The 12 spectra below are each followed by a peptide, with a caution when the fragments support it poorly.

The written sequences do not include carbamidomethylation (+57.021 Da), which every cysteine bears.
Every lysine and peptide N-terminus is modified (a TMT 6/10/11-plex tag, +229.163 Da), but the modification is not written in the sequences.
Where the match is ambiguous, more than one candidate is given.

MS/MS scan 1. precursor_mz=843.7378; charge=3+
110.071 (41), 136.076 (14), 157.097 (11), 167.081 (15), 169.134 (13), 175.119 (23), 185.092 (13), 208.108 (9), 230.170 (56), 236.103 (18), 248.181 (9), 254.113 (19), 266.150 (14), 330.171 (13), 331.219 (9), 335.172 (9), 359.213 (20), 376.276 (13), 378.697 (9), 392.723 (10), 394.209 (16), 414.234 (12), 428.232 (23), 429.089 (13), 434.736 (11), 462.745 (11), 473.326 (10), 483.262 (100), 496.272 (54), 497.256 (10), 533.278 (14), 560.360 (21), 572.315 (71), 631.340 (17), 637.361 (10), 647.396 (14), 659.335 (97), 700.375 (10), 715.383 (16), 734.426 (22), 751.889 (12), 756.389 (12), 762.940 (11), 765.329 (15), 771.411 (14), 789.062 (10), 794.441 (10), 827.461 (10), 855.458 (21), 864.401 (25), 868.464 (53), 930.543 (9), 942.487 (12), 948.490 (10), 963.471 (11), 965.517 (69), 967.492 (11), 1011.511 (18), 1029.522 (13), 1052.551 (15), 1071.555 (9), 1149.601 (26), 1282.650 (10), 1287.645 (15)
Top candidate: EHYPVSSPSS(+79.97)PSPPAQPGGVSR
Match confidence: 80%
Alternative assignments: EHYPVSSPS(+79.97)SPSPPAQPGGVSR, 15%
The site of the modification is ambiguous.
Annotated peaks (top candidate):
110.07 H immonium
136.08 Y immonium
157.10 internal GV
167.08 internal SP-H2O
175.12 y1
185.09 internal SP
230.17 whole tag
266.15 internal PPA
330.17 b3++
331.22 a1
359.21 b1
378.70 b4++
394.21 internal PPAQ
428.23 b5++
434.74 y9++
462.75 b6-H2O++
483.26 y10++
496.27 b2
572.32 y6
631.34 a3
659.34 b3
700.38 y7
756.39 b4
771.41 y8
827.46 a5
855.46 b5
868.46 y9
942.49 b6
948.49 y10-NH3
965.52 y10
1011.51 b7-H2O
1029.52 b7
1052.55 y11
1149.60 y12

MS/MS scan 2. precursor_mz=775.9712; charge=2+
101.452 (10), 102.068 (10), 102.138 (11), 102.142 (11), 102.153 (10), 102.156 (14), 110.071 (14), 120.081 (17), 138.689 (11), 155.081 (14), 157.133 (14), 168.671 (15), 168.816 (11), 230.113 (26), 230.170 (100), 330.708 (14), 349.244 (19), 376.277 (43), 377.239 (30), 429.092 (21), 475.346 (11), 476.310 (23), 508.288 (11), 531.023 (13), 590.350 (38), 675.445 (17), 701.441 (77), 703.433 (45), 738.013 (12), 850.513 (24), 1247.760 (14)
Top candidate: FVNLFPEVK
Match confidence: 99%
Alternative assignments: none
Mass error: +0.3 ppm
Cleavages seen: 7 of 8
Order not fixed by the main ion series: P6-E7
Annotated peaks:
120.08 F immonium
230.17 whole tag
349.24 a1
376.28 y1
377.24 b1
475.35 y2
476.31 b2
590.35 b3
675.45 a4
701.44 y4
703.43 b4
850.51 b5

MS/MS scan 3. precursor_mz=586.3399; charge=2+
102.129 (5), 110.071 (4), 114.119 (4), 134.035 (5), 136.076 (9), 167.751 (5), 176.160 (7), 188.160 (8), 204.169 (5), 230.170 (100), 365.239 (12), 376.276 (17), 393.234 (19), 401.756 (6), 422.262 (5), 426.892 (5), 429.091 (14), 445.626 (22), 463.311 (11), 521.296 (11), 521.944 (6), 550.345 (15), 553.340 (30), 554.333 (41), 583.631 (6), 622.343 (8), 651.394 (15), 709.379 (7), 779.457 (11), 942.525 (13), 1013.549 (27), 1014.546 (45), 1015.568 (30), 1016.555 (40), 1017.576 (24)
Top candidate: AFSSSSK
Match confidence: 90%
Alternative assignments: none
Mass error: +0.2 ppm
Cleavages seen: 3 of 6
Order not fixed by the main ion series: A1-S4
Annotated peaks:
230.17 whole tag
376.28 y1
463.31 y2
550.35 y3
622.34 b4
709.38 b5

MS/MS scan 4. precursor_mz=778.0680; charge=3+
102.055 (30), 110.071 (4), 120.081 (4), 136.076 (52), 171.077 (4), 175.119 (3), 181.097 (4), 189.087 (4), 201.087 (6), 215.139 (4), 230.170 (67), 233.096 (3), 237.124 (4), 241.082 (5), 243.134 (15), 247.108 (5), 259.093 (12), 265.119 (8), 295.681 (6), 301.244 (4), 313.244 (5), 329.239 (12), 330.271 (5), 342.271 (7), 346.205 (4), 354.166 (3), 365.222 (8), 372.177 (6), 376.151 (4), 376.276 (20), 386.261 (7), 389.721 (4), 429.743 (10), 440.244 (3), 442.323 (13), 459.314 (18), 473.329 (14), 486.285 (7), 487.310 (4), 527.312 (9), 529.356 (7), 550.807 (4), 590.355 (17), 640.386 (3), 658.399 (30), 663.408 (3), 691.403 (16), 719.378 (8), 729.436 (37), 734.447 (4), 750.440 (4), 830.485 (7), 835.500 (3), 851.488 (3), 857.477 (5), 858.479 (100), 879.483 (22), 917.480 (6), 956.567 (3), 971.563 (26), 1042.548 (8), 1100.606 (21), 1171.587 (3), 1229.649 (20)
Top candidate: T(+79.97)KS(+79.97)PAEEEITPSAVVR
Match confidence: 80%
Alternative assignments: none
Annotated peaks:
102.06 E immonium
175.12 y1
230.17 whole tag
365.22 y7++
486.29 y9++
550.81 y10++
729.44 y7
750.44 b2-H2O
971.56 y9
1100.61 y10
1229.65 y11

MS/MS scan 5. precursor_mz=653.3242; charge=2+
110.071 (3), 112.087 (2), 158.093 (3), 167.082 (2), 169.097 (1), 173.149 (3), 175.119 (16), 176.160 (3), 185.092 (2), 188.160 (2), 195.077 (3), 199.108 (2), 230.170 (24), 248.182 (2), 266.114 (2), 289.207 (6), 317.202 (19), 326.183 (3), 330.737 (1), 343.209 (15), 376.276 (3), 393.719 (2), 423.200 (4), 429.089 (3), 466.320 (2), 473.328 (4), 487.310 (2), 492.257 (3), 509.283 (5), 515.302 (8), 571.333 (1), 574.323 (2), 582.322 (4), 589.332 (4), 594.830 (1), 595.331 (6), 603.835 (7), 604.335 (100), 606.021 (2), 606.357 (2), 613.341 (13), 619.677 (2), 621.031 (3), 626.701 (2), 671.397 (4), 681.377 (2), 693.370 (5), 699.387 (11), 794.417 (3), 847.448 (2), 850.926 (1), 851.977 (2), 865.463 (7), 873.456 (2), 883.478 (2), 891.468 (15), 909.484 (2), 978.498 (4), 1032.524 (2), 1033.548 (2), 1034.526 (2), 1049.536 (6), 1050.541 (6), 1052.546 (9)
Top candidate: SPTPSPS(+79.97)PAR
Match confidence: 98%
Alternative assignments: none
Mass error: +0.7 ppm
Cleavages seen: 5 of 9
Order not fixed by the main ion series: P2-T3, P4-S5, P6-S7, P8-A9
Annotated peaks:
112.09 R-NH3 immonium
158.09 y1-NH3
167.08 internal PS-H2O
169.10 internal PA
175.12 y1
185.09 internal PS
199.11 internal PT
230.17 whole tag
289.21 a1
317.20 b1
326.18 y3-NH3
343.21 y3
487.31 a3
509.28 y5-H3PO4
515.30 b3
604.34 parent-H3PO4++
671.40 a5
681.38 b5-H2O
693.37 y7-H3PO4
699.39 b5
794.42 y8-H3PO4
865.46 b7-H3PO4
891.47 y9-H3PO4
1033.55 b9-H3PO4

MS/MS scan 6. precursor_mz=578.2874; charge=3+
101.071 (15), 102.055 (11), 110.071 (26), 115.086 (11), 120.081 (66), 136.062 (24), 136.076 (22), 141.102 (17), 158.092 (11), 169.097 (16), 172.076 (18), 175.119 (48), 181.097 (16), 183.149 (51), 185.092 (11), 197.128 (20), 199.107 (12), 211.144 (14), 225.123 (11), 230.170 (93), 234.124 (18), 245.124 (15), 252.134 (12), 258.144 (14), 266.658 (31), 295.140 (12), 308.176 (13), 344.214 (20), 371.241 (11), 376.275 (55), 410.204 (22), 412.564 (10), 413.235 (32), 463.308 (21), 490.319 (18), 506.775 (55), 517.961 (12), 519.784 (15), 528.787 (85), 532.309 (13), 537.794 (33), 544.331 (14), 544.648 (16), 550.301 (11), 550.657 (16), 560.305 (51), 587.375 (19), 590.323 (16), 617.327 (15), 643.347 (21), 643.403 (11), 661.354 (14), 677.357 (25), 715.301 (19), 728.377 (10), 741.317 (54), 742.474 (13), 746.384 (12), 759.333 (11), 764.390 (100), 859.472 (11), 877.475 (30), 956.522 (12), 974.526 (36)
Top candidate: NS(+79.97)FTPLSSSNTIR
Match confidence: 98%
Alternative assignments: none
Mass error: +0.5 ppm
Cleavages seen: 7 of 12
Order not fixed by the main ion series: S2-T4, S9-I12
Annotated peaks:
120.08 F immonium
158.09 y1-NH3
175.12 y1
230.17 whole tag
344.21 b1
371.24 y3-H2O
413.24 b2-H3PO4
560.31 b3-H3PO4
590.32 y5
661.35 b4-H3PO4
677.36 y6
741.32 b4-H2O
746.38 y7-H2O
759.33 b4
764.39 y7
877.48 y8
956.52 y9-H2O
974.53 y9

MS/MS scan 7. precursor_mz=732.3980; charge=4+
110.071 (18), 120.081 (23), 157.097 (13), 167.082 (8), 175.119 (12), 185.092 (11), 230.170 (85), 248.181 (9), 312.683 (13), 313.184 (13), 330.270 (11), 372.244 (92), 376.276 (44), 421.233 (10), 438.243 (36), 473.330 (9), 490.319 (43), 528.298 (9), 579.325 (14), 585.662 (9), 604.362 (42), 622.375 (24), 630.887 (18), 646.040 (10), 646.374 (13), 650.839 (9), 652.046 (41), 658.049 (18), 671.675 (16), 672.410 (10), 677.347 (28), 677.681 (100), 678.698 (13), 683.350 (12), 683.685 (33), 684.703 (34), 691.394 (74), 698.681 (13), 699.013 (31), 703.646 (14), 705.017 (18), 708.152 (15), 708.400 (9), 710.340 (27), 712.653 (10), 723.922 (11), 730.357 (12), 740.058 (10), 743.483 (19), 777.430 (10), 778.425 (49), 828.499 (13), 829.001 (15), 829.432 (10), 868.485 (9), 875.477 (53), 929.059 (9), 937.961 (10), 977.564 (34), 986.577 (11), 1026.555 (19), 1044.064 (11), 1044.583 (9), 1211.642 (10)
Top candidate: SKS(+79.97)PEKELSPSNPSSNNK
Match confidence: 85%
Alternative assignments: S(+79.97)KSPEKELSPSNPSSNNK, 10%
The site of the modification is ambiguous.
Mass error: +0.3 ppm
Cleavages seen: 8 of 17
Order not fixed by the main ion series: S1-S3, P4-E7, L8-N12
Annotated peaks (top candidate):
157.10 internal SP-CO
167.08 internal SP-H2O
185.09 internal SP
230.17 whole tag
372.24 b3-H3PO4++
376.28 y1
421.23 b3++
438.24 y6++
490.32 y2
604.36 y3
684.70 b12+++
691.39 y4
743.48 b3-H3PO4
777.43 b7++
778.43 y5
828.50 b9-H3PO4++
829.00 b9-H3PO4++ M+1
868.49 b9-H2O++
875.48 y6
977.56 b12-H3PO4++
1026.56 b12++

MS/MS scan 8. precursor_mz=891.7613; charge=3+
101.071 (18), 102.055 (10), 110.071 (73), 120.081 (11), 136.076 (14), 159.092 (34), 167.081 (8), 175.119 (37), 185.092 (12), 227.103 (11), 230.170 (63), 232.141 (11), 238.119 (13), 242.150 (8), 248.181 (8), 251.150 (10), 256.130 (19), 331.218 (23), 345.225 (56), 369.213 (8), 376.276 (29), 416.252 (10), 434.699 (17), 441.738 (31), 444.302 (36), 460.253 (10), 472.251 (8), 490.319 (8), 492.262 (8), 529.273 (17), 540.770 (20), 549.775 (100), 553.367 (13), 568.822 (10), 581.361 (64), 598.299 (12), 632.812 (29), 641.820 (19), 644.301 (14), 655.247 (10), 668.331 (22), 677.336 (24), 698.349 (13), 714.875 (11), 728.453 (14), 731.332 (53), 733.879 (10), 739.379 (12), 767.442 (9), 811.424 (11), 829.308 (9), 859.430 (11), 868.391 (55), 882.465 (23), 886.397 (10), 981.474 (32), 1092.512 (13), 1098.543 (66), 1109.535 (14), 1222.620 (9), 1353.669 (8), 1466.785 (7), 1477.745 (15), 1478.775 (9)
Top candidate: TLHWDTDPSALQLHSDS(+79.97)DLGR
Match confidence: 99%
Alternative assignments: none
Mass error: +7.0 ppm
Cleavages seen: 16 of 20
Order not fixed by the main ion series: Q12-H14, S15-S17
Annotated peaks:
101.07 Q immonium
110.07 H immonium
159.09 W immonium
167.08 internal PS-H2O
175.12 y1
185.09 internal PS
230.17 whole tag
232.14 y2
238.12 internal PSA-H2O
242.15 internal LQ
251.15 internal LH
256.13 internal PSA
331.22 b1
345.23 y3
369.21 internal PSAL
434.70 y8-H3PO4++
441.74 b5++
444.30 b2
460.25 y4
492.26 b6++
529.27 y5-H3PO4
540.77 b7-H2O++
549.78 b7++
553.37 a3
581.36 b3
598.30 b8++
632.81 b9-H2O++
641.82 b9++
644.30 y6-H3PO4
668.33 b10-H2O++
677.34 b10++
731.33 y7-H3PO4
733.88 b11++
739.38 y14-H3PO4++
767.44 b4
829.31 y7
868.39 y8-H3PO4
882.47 b5
981.47 y9-H3PO4
1098.54 b7
1109.54 y10-H3PO4
1222.62 y11-H3PO4
1353.67 b10
1477.75 y14-H3PO4

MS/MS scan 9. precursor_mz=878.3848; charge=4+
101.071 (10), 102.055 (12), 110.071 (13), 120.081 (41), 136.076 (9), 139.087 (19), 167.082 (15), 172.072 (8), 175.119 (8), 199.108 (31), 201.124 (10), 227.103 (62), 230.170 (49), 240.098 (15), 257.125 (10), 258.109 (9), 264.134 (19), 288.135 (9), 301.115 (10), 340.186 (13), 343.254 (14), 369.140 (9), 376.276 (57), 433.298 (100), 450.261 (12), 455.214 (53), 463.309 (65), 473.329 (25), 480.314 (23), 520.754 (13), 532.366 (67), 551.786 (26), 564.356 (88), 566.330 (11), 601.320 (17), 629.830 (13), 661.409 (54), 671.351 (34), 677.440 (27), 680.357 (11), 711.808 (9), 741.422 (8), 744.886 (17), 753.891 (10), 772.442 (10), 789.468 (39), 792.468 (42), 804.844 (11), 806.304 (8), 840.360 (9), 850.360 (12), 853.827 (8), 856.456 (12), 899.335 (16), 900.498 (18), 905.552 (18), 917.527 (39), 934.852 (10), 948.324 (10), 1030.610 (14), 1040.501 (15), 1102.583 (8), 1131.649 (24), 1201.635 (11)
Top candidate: LHGGFDS(+79.97)DCS(+79.97)EDGEALNGEPELDLTSK
Match confidence: 99%
Alternative assignments: none
Mass error: +3.2 ppm
Cleavages seen: 12 of 26
Order not fixed by the main ion series: G3-F5, S7-E14, A15-E19, P20-E21
Annotated peaks:
102.06 E immonium
110.07 H immonium
120.08 F immonium
230.17 whole tag
240.10 internal GEA-H2O
258.11 internal GEA
301.12 internal NGE
340.19 internal PEL
343.25 b1
376.28 y1
455.21 internal PELD
463.31 y2
480.31 b2
520.75 b8-H3PO4++
564.36 y3
566.33 y8++
677.44 y4
741.42 b5
792.47 y5
806.30 b12-H3PO4++
856.46 b6
899.34 b14-H3PO4++
905.55 y6
934.85 b15-H3PO4++
948.32 b14++
1040.50 b8-H3PO4
1131.65 y8

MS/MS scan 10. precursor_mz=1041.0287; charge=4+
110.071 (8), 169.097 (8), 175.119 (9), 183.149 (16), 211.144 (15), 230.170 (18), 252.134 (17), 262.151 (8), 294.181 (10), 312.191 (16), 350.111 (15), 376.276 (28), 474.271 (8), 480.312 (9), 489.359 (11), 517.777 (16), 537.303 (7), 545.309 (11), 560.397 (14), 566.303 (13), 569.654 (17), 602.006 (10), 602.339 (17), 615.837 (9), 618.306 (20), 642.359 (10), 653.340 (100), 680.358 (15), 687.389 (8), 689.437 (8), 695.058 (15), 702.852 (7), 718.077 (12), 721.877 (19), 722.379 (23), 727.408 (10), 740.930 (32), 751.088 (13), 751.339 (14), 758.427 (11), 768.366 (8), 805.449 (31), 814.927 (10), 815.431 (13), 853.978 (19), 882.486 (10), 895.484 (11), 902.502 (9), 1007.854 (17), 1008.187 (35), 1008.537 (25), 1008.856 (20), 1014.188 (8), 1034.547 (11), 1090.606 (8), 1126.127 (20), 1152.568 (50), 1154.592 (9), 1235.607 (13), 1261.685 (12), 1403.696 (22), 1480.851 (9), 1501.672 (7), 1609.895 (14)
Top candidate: ESQLAHIKDEPPPLS(+79.97)PAPLTPAT(+79.97)PSSLDPFFSR
Match confidence: 90%
Alternative assignments: ESQLAHIKDEPPPLSPAPLT(+79.97)PAT(+79.97)PSSLDPFFSR, 5%
The site of the modification is ambiguous.
Mass error: +4.3 ppm
Cleavages seen: 13 of 32
Order not fixed by the main ion series: E1-L4, I7-D9, P13-T20, P21-T23, P24-L27, P29-F31
Annotated peaks (top candidate):
110.07 H immonium
169.10 internal PA
175.12 y1
183.15 internal PL-CO
211.14 internal PL
230.17 whole tag
262.15 y2
294.18 internal PLT-H2O
312.19 internal PLT
350.11 internal PAT(+79.97)
537.30 b10+++
569.65 b11+++
602.01 b12+++
602.34 b12+++ M+1
618.31 y11-H3PO4++
653.34 y5
687.39 b4
740.93 b9++
751.34 y13++
758.43 b5
768.37 y6
805.45 b10++
853.98 b11++
895.48 b6
902.50 b12++
1090.61 b16-H3PO4++
1126.13 b17-H3PO4++
1152.57 y10
1235.61 y11-H3PO4
1403.70 y13-H3PO4
1480.85 b9
1501.67 y13
1609.90 b10

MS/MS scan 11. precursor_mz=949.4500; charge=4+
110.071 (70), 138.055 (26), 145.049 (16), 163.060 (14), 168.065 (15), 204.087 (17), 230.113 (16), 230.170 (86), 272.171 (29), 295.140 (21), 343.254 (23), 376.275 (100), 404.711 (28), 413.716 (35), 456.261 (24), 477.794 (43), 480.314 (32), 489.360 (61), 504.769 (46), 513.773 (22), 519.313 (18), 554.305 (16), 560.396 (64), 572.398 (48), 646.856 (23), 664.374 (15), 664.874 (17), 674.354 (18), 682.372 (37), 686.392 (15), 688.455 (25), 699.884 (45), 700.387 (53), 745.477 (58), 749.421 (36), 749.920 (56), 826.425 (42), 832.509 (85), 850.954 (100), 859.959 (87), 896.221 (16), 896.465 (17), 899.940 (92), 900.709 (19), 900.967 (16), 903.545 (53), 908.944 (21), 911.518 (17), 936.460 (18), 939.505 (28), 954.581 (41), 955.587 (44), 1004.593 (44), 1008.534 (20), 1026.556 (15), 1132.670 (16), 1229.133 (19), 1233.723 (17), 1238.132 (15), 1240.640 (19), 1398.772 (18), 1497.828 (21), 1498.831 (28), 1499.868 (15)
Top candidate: LHSDSGISVDS(+79.97)QS(+79.97)LHDQQTHTQTASGQALK
Match confidence: 45%
Alternative assignments: LHSDSGISVDS(+79.97)QSLHDQQT(+79.97)HTQTASGQALK, 15%; LHSDSGISVDSQS(+79.97)LHDQQT(+79.97)HTQTASGQALK, 10%; LHSDSGISVDS(+79.97)QSLHDQQTHT(+79.97)QTASGQALK, 5%
The site of the modification is ambiguous.
Annotated peaks (top candidate):
110.07 H immonium
230.11 internal QT
230.17 whole tag
343.25 b1
376.28 y1
404.71 b6-H2O++
413.72 b6++
480.31 b2
489.36 y2
504.77 b8-H2O++
513.77 b8++
554.31 b9-H2O++
560.40 y3
682.37 b4
688.46 y4
745.48 y5
826.43 b6
832.51 y6
903.55 y7
911.52 a7
939.51 b7
1004.59 y8
1008.53 b8-H2O
1240.64 b10

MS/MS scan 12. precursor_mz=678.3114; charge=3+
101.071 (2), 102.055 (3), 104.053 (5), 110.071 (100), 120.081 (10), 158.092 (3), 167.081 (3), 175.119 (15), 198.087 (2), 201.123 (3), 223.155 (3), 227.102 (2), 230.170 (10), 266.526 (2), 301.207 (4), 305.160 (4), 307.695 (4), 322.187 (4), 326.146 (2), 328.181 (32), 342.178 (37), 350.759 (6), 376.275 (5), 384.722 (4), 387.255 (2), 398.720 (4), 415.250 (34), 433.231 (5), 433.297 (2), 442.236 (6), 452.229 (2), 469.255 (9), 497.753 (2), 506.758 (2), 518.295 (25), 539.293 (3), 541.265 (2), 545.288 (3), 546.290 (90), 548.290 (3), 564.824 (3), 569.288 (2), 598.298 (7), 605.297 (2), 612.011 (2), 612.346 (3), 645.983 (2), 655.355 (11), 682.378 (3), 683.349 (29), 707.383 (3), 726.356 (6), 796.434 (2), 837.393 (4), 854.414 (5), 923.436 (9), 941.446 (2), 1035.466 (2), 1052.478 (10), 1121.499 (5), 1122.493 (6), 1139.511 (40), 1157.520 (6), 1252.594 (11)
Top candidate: ANMHIS(+79.97)ESQQEFFR
Match confidence: 55%
Alternative assignments: ANMHISES(+79.97)QQEFFR, 45%
The site of the modification is ambiguous.
Annotated peaks (top candidate):
101.07 Q immonium
102.06 E immonium
104.05 M immonium
110.07 H immonium
120.08 F immonium
158.09 y1-NH3
175.12 y1
230.17 whole tag
301.21 b1
305.16 y2-NH3
322.19 y2
342.18 b4++
387.26 a2
398.72 b5++
415.25 b2
433.23 b6-H3PO4++
452.23 y3-NH3
469.26 y3
497.75 b7-H3PO4++
518.30 a3
541.27 b8-H3PO4++
546.29 b3
598.30 y4
605.30 b9-H3PO4++
655.36 a4
683.35 b4
726.36 y5
796.43 b5
837.39 y6-NH3
854.41 y6
923.44 y7-H2O
941.45 y7
1052.48 y8-H2O
1139.51 y9-H3PO4
1252.59 y10-H3PO4

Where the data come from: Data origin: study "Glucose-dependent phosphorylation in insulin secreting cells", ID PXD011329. Species: Rattus norvegicus. enzyme=trypsin. Instrument used: LTQ Orbitrap Elite.